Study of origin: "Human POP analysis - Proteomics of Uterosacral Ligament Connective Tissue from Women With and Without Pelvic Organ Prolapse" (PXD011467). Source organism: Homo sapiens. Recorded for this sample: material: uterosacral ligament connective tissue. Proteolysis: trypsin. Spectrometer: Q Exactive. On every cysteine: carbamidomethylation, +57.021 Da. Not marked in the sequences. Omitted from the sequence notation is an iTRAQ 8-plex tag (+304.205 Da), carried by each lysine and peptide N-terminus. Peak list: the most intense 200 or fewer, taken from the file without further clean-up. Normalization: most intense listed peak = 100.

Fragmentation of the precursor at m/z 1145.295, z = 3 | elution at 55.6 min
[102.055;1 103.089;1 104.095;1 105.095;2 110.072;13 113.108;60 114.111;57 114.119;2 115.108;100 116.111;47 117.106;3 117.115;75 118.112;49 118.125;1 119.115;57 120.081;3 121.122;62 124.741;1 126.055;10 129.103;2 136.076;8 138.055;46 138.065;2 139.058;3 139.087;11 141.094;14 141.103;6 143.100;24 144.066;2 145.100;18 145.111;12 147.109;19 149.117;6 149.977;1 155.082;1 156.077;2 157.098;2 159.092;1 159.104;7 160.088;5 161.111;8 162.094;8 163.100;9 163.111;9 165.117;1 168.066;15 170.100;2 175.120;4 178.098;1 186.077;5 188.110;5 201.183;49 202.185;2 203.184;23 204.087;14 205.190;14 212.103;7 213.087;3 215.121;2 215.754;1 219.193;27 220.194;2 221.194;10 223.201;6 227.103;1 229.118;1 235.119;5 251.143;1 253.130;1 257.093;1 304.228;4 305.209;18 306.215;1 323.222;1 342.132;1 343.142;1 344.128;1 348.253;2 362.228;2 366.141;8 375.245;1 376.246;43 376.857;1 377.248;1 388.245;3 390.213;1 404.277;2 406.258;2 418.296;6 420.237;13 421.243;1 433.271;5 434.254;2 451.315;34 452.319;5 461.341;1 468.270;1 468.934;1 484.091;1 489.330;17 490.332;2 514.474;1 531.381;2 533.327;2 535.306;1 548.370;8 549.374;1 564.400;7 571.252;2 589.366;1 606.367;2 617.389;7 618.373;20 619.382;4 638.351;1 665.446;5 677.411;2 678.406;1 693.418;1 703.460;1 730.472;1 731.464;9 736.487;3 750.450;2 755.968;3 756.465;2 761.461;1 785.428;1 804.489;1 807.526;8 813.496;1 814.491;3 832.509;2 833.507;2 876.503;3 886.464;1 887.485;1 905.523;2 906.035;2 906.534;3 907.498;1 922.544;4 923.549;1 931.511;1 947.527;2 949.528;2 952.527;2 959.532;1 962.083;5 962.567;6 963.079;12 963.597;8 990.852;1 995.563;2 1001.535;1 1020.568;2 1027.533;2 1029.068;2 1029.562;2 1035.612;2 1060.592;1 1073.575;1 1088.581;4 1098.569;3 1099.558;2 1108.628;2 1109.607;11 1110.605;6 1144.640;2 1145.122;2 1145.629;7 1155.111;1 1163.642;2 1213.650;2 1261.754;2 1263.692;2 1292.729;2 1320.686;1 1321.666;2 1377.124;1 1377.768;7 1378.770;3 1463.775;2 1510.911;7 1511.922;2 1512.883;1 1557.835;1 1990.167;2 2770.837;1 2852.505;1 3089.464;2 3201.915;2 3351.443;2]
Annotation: 102.055: imm(E) | 113.108: reporter ion | 114.111: reporter ion | 114.119: reporter ion | 115.108: reporter ion | 116.111: reporter ion | 117.106: reporter ion | 117.115: reporter ion | 118.112: reporter ion | 119.115: reporter ion | 121.122: reporter ion | 136.076: imm(Y) | 305.209: tag ion | 306.215: tag ion M+1 | 343.142: internal PNM | 348.253: a1 | 376.246: b1 | 377.248: b1 M+1 | 451.315: y1 | 452.319: y1 M+1 | 461.341: a2 | 489.330: b2 | 490.332: b2 M+1 | 564.400: y2 | 571.252: internal PNMID | 617.389: internal SKP | 618.373: b3 | 619.382: b3 M+1 | 665.446: y3 | 703.460: a4 | 731.464: b4 | 736.487: y4 | 807.526: y5 | 814.491: b5-H2O | 832.509: b5 | 833.507: b5 M+1 | 905.523: y11(2+) | 922.544: y6 | 923.549: y6 M+1 | 995.563: b6 | 1029.068: b13(2+) | 1029.562: b13(2+) M+1 | 1035.612: y7 | 1109.607: b7 | 1110.605: b7 M+1 | 1263.692: y9-NH3 | 1321.666: b9 | 1377.768: y10 | 1378.770: y10 M+1
Candidates:
- AIQ[+0.9840]LTYNPDESSKPNMIDAATLK (confidence 0.98)
PTMs: deamidation on Q3 | Calculated monoisotopic mass: 3432.8579 Da | Measured neutral mass: 3432.863 Da